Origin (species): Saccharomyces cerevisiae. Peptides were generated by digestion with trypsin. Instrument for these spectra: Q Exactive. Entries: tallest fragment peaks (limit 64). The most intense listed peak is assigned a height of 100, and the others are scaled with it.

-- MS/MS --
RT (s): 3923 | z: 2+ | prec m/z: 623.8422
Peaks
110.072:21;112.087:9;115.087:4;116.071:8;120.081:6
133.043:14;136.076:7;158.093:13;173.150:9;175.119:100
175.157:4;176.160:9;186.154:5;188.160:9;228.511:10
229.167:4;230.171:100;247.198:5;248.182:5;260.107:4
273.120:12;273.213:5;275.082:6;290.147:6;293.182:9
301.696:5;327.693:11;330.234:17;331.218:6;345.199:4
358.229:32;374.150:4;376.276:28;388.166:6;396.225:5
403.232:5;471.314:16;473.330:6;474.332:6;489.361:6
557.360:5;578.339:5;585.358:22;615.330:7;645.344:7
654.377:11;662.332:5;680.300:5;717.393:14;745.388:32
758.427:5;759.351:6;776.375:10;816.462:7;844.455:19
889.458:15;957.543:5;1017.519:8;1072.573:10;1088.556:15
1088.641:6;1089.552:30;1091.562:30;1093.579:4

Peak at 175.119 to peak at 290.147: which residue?
The interval measures 115.028 and matches aspartate (D), residue mass 115.027.

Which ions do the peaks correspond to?
175.119,y1
290.147,y2
403.232,y3
662.332,y5
776.375,y6
889.458,y7
358.229,b1
471.314,b2
585.358,b3
745.388,b4
844.455,b5
957.543,b6
1072.573,b7
158.093,y1-17
273.120,y2-17
759.351,y6-17
330.234,a1
557.360,a3
717.393,a4
816.462,a5
615.330,parent-17^2+
260.107,int(C(+57.02)V)
275.082,int(NC(+57.02))
374.150,int(NC(+57.02)V)
388.166,int(LNC(+57.02))
112.087,imm(R-17)
133.043,imm(C(cam))
230.171,whole tag

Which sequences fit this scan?
(+229.16)-QLNC(+57.02)VIDR, 0.99

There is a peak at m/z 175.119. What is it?
The peak at m/z 175.119 is the ion y1, which here means the last residue (R), charge 1+.

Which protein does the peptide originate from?
26S proteasome regulatory subunit RPN7 (RPN7, Q06103), residues 376 to 383.

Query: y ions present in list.
y1, y2, y3, y5, y6 and y7.